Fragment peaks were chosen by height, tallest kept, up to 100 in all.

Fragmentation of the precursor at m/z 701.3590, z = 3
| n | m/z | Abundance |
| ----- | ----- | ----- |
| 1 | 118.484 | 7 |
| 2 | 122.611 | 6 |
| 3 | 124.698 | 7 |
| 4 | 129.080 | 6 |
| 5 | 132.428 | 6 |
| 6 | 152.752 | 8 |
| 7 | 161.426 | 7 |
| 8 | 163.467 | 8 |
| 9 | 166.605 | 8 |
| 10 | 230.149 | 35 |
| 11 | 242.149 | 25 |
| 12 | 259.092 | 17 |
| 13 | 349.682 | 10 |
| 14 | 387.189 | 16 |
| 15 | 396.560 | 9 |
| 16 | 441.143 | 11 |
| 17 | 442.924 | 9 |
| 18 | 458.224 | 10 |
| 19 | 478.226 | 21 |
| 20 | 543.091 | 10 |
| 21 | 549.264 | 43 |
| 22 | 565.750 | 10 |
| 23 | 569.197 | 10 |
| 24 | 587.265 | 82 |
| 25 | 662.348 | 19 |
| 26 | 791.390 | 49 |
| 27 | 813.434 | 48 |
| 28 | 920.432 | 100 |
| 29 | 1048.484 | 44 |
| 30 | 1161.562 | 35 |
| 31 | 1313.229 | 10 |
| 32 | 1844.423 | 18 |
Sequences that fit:
- (+57.02)-SLEAEILQLQEELASSER, probability 65%
- SLE(+57.02)AEILQLQEELASSER, probability 5%
- other, probability 30%
Observed mass: 2101.055 Da
Identified fragments under the best match:
a2: 230.149
internal LQ: 242.149
internal EE: 259.092
b3: 387.189
b4: 458.224
y4: 478.226
y5: 549.264
b5: 587.265
y6: 662.348
y7: 791.390
b7: 813.434
y8: 920.432
y9: 1048.484
y10: 1161.562

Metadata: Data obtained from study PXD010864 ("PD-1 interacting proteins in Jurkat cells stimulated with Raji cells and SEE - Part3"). Organism of origin: Homo sapiens. Sample conditions: strain: Jurkat T cells with Raji B cells; material: cell lysate; extract: Strep-Tactin affinity purification of PD-1 complexes. Protease: trypsin. Spectra from Orbitrap Fusion Lumos. The software merged each recognised isotope cluster into one peak at charge 1.